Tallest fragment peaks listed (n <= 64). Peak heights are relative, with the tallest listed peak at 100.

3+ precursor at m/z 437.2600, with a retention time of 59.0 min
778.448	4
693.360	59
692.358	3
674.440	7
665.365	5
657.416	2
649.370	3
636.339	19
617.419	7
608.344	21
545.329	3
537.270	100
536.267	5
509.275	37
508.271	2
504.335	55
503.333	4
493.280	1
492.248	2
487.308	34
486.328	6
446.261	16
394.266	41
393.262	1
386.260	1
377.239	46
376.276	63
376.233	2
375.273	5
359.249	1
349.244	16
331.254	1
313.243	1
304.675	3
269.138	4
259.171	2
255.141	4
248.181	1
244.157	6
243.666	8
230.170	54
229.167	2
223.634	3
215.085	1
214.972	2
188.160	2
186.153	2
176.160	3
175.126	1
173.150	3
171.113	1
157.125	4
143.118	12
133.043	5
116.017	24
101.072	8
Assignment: [TMT6plex]-FC[Carbamidomethyl]VGLQK[TMT6plex]
How sure: fairly confident, 90%
Mods: a TMT 6/10/11-plex tag on the N-terminus, carbamidomethylation on C2 and a TMT 6/10/11-plex tag on K7
Formula: C54[13C]8H102N12[15N]2O14S
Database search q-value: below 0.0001
Source protein: Creatine kinase M-type (Ckm, P07310)
Protein positions: 253-259
Protein's organism: Mus musculus
Residues whose order the peaks leave open: none
What each peak is: imm Q at 101.07, imm C(cam) at 133.04, internal GL-CO at 143.12, internal GL at 171.11, tag ion at 230.17, y2-NH3^2 at 244.16, a1 at 349.24, y1-NH3 at 359.25, y1 at 376.28, b1 at 377.24, y2-H2O at 486.33, y2-NH3 at 487.31, y2 at 504.34, a2 at 509.28, b2 at 537.27, a3 at 608.34, y3 at 617.42, b3 at 636.34, y4-NH3 at 657.42, a4 at 665.37, y4 at 674.44, b4 at 693.36

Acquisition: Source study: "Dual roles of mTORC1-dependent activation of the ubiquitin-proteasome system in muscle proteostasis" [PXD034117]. Taxonomy: Mus musculus. Sample details: material: skeletal muscle. Digested with trypsin. Mass spectrometer used: Q Exactive HF.